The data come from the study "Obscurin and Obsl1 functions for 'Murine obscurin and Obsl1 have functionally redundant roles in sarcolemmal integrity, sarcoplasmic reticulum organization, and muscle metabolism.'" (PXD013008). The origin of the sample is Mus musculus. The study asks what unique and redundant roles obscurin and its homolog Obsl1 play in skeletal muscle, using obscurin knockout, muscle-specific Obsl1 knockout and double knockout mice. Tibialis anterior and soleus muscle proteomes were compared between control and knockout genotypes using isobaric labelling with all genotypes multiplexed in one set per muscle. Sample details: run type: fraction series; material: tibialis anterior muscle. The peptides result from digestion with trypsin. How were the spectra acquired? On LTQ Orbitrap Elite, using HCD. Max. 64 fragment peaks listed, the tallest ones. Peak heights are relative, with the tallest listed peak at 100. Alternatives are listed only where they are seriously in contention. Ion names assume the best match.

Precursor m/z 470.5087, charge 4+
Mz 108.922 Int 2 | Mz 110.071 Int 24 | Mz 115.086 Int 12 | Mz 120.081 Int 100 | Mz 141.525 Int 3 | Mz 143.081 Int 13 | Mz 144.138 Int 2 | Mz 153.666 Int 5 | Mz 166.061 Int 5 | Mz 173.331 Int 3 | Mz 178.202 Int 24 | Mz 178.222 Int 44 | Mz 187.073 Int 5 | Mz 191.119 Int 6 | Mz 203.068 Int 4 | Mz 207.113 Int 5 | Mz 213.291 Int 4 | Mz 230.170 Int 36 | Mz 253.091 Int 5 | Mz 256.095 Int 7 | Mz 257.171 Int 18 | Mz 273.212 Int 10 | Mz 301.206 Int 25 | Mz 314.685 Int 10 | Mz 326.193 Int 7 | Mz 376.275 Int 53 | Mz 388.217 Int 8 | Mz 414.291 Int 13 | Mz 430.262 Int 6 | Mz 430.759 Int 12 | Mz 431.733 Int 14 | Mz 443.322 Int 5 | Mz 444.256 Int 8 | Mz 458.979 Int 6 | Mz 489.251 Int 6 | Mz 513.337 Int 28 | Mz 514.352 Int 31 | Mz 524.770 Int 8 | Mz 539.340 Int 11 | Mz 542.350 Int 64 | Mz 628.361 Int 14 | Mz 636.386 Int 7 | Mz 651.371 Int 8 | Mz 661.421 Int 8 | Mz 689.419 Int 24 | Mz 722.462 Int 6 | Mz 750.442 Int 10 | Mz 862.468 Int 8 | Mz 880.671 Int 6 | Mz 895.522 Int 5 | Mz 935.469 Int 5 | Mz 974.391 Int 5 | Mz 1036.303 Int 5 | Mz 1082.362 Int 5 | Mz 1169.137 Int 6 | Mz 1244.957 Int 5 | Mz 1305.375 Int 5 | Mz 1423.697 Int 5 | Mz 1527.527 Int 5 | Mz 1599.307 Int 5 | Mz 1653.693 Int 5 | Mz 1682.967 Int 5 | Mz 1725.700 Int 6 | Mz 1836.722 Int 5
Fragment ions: 110.071: H immonium; 115.086: int AA-28; 120.081: F immonium; 143.081: int AA; 187.073: int AD; 203.068: int DS; 230.170: intact tag; 253.091: int DH; 257.171: y2^2+; 273.212: a1; 301.206: b1; 314.685: y3^2+; 376.275: y1; 388.217: y4^2+; 414.291: b2; 431.733: y5^2+; 443.322: a3; 489.251: y6^2+; 513.337: y2; 514.352: a4; 524.770: y7^2+; 542.350: b4; 628.361: y3; 661.421: a5; 689.419: b5; 862.468: y5
Putative IDs:
1. [TMT6plex]-AIGAFAAADSFDHK[TMT6plex], probability 99%
Chemical formula: C80[13C]8H133N19[15N]2O24
Monoisotopic mass: 1878.0041 Da
Backbone bonds with an ion: 11 of 13
Protein: Parvalbumin alpha (Pvalb, P32848)
Residues: 15-28
Taxon: Mus musculus